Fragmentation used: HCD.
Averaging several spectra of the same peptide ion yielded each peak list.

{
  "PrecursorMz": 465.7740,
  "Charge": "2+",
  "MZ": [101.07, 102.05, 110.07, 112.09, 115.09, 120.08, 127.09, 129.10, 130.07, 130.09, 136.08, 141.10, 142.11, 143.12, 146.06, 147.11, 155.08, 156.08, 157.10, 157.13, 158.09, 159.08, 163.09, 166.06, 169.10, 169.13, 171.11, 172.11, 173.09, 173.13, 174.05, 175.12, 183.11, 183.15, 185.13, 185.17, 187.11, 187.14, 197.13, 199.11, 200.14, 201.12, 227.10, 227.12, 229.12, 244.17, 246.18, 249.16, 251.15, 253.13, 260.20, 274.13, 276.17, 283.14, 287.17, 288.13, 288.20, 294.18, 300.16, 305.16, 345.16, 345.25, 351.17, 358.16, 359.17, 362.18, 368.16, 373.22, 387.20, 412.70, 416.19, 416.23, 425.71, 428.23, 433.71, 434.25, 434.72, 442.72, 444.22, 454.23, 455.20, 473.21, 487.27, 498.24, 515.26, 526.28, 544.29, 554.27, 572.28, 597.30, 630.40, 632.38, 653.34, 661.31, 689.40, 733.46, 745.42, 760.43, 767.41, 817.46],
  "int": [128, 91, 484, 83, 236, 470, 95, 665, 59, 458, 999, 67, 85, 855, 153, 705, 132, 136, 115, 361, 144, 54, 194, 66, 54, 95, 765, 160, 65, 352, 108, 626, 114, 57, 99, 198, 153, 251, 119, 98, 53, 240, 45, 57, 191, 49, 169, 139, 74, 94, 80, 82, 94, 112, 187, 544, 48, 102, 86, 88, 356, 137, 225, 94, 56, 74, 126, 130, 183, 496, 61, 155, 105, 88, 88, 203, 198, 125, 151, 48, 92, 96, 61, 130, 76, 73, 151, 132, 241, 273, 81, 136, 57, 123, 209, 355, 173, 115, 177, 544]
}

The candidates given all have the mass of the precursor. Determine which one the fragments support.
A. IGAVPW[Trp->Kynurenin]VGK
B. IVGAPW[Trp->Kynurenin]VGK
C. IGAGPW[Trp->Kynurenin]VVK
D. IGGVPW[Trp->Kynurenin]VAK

Answer: C (IGAGPW[Trp->Kynurenin]VVK). b and y ions matched to peaks: 5 for A, 2 for B, 8 for C and 4 for D.

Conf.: 99%
Assignments:
* 129.10 = y1-H2O
* 130.09 = y1-NH3
* 143.12 = a2
* 147.11 = y1
* 171.11 = b2
* 246.18 = y2
* 283.14 = int GAGP
* 345.16 = int GPW[Trp->Kynurenin]
* 345.25 = y3
* 387.20 = int PW[Trp->Kynurenin]V
* 416.19 = int AGPW[Trp->Kynurenin]
* 444.22 = int GPW[Trp->Kynurenin]V
* 632.38 = y5
* 689.40 = y6
* 760.43 = y7
* 817.46 = y8